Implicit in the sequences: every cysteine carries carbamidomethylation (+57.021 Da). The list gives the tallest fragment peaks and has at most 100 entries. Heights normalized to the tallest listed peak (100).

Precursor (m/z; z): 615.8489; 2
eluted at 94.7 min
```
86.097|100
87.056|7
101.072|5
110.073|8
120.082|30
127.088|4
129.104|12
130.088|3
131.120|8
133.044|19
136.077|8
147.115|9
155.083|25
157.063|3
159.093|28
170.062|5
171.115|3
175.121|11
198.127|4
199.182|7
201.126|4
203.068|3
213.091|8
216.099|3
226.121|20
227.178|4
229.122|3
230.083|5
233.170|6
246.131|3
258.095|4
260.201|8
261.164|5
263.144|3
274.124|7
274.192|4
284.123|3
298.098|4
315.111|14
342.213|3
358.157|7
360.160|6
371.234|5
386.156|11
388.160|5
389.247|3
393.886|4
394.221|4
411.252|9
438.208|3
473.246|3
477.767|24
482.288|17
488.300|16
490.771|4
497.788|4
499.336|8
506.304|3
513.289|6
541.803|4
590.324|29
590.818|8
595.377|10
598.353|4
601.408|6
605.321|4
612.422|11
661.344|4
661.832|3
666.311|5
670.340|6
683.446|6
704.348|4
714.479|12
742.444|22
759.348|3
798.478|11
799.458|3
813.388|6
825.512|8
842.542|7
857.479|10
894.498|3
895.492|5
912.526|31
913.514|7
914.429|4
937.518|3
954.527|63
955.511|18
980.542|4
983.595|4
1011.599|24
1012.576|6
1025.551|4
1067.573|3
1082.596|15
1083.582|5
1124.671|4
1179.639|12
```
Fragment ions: y1 (147.115); y2 (260.201); y3 (389.247); y4 (488.300); y5 (601.408); y6 (714.479); y7 (842.542); b2 (203.068); y1-18 (129.104); y1-17 (130.088); y3-18 (371.234); y7-17 (825.512); y8-17 (1011.599); y8-17(2+) (506.304); immonium L/I (86.097); immonium Q (101.072); immonium W (159.093)
Match: SDWQLIVELK (confidence 99%)
Modifications: none | Molecular formula: C57H91N13O17 | Calculated monoisotopic mass: 1229.6656 Da | Matched intensity: 26% | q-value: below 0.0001 | Order not fixed by the main ion series: S1-D2
Likely co-fragmented peptide: KGTVLLADNVICPGAPDFLAHVR, charge 4, m/z 616.59; its peaks: y1 (175.121); y2 (274.192); y3 (411.252); y4 (482.288); y5 (595.377); y6 (742.444); b8 (798.478); b9 (912.526); y8 (954.527); b11 (1124.671); y11 (1179.639)

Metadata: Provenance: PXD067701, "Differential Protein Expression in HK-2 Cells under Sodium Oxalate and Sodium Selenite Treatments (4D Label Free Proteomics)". The sample was prepared from Homo sapiens. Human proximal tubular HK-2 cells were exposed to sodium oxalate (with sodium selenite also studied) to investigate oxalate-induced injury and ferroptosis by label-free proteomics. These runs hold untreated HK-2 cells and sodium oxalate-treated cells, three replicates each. The sample: strain: HK-2; material: cells. The proteins were cleaved with trypsin. MS2 spectra: HCD, acquired on Q Exactive.